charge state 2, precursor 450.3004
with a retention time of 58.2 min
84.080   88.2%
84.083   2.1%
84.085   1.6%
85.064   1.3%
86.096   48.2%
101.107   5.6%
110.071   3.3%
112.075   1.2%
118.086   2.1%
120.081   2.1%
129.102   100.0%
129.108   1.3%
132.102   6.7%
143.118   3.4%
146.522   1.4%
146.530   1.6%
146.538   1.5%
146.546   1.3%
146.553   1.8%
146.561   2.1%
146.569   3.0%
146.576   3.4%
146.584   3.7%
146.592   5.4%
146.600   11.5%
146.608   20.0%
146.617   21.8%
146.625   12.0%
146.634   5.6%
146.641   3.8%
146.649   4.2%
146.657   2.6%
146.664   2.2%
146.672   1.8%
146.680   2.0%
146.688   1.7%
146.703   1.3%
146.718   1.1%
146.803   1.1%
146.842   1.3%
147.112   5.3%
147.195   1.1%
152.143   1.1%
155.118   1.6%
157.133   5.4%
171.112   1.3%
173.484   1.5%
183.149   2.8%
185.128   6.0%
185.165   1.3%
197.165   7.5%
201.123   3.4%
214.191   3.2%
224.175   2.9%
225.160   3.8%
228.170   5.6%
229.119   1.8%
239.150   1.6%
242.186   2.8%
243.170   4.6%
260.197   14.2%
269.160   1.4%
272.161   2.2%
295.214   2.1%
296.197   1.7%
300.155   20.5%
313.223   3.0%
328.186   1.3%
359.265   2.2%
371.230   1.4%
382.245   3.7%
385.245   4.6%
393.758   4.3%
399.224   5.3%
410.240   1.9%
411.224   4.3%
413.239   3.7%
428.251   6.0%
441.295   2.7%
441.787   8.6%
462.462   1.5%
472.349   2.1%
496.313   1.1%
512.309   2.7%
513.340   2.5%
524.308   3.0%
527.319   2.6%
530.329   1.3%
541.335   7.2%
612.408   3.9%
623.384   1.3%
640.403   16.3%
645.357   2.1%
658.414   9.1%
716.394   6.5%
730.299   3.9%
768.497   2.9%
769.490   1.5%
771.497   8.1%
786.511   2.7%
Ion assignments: 84.080 -> imm K-NH3, 86.096 -> imm L/I, 101.107 -> a1, 132.102 -> y1, 214.191 -> a2, 224.175 -> b2-H2O, 225.160 -> b2-NH3, 242.186 -> b2, 243.170 -> y2-NH3, 260.197 -> y2, 295.214 -> b3-H2O, 296.197 -> b3-NH3, 300.155 -> int. LAD, 313.223 -> b3, 328.186 -> int. DIV, 359.265 -> y3, 399.224 -> int. ADIV, 410.240 -> b4-H2O, 411.224 -> b4-NH3, 413.239 -> int. LADI, 428.251 -> b4, 441.295 -> precursor-H2O^2, 441.787 -> precursor-NH3^2, 472.349 -> y4, 513.340 -> a5, 524.308 -> b5-NH3, 541.335 -> b5, 612.408 -> a6, 640.403 -> b6, 658.414 -> y6, 768.497 -> b7, 771.497 -> y7
ID: KLADIVKI
P(correct): 99%
Calculated mass: 898.5852 Da
Precursor error: +1.2 ppm
Bond coverage: 7 of 7
Organism: Homo sapiens

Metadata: The sample is from Homo sapiens. The sample: run type: fraction series; strain: SK-N-MC expressing HLA-A*02:01; material: cells; health: Ewing sarcoma; treatment: interferon gamma; dose: 100 IU/mL; time: 24 h; extract: HLA class I peptides (bb7.2 immunoprecipitation); fraction: 2. The workflow contained no protease digestion step. The fragmentation method was HCD, and the measurements were made on Orbitrap Fusion.